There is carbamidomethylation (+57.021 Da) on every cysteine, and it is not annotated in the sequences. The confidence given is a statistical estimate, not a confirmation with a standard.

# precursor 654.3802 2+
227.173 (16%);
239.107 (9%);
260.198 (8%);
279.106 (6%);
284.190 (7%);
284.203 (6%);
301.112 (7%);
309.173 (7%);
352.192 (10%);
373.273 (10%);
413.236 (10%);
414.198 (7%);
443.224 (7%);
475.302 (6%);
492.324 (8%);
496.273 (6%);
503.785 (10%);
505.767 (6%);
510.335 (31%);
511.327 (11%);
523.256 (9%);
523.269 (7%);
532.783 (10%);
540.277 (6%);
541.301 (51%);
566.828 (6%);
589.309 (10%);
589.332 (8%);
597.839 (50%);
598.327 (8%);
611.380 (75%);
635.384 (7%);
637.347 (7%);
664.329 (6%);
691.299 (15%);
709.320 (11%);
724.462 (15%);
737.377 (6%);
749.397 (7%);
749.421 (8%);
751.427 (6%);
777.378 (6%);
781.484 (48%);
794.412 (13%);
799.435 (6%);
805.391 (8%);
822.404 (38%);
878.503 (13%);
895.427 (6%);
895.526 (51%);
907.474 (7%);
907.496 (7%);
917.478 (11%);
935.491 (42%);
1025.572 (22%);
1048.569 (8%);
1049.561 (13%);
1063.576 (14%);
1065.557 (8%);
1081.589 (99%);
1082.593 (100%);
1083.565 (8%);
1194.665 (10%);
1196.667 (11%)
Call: ILGENGITHLIK
Probability: 99%
PTMs: none
Theoretical neutral mass: 1306.7609 Da
Error: -11.5 ppm
Order not shown by the fragments: I11-K12
Peak identities:
- y2, 260.198
- y3, 373.273
- y4, 510.335
- y5, 611.380
- y6, 724.462
- y7, 781.484
- y8, 895.526
- y10, 1081.589
- y10(2+), 541.301
- y11, 1194.665
- y11(2+), 597.839
- b2, 227.173
- b3, 284.190
- b4, 413.236
- b9, 935.491
- b10, 1048.569
- y4-18, 492.324
- y8-17, 878.503
- y9-18(2+), 503.785
- y10-18, 1063.576
- y10-17(2+), 532.783
- y11-17(2+), 589.332
- b9-18, 917.478
- a9, 907.496
- int(GEN), 301.112
- int(ITH), 352.192
- y10 isotope, 1082.593

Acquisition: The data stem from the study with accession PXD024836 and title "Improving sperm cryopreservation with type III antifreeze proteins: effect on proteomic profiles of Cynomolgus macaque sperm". Sample conditions: organism: Macaca fascicularis; material: sperm. Protease for the digest: trypsin. Spectrometer: timsTOF Pro.